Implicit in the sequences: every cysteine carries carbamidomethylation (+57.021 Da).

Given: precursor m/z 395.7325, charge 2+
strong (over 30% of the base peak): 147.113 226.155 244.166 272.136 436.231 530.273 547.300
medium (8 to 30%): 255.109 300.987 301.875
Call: HQLPAPK (medium)
Fragment assignments: 147.113: y1, 226.155: y2-H2O, 244.166: y2, 530.273: b5-NH3, 547.300: b5

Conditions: The specimen is from Equus caballus. Digestion protease: trypsin. MS instrument: Q Exactive.